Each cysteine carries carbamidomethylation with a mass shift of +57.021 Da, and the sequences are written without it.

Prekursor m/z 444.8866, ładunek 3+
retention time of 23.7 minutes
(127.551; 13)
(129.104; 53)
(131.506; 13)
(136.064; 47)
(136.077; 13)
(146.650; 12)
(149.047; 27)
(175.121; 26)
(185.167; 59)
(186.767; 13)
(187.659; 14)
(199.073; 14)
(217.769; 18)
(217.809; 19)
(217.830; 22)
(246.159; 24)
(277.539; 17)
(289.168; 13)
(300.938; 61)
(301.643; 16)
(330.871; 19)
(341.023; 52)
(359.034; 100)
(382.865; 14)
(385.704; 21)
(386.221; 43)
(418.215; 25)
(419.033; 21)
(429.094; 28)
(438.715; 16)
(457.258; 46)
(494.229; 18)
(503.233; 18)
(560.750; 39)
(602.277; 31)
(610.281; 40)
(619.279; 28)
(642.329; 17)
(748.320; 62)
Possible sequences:
1. IVDEKEEDEAR: 99%
Formula: C54H89N15O24
Error: +13.1 ppm
Bond coverage: 8 of 10
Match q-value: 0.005
Species: Brochothrix thermosphacta
Observed mass: 1331.638 Da
Assignments: y1 175.121, a2 185.167, y2 246.159, y7²⁺ 438.715, y8-H2O²⁺ 494.229, y8²⁺ 503.233, y9²⁺ 560.750, y10²⁺ 610.281, y5 619.279, y6 748.320

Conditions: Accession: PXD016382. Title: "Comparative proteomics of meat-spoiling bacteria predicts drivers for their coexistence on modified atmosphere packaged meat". Conditions of this sample: material: bacterial cells; medium: meat simulation medium; time: exponential growth phase. The proteins were cleaved with trypsin. Spectra were recorded on Q Exactive HF-X using HCD fragmentation.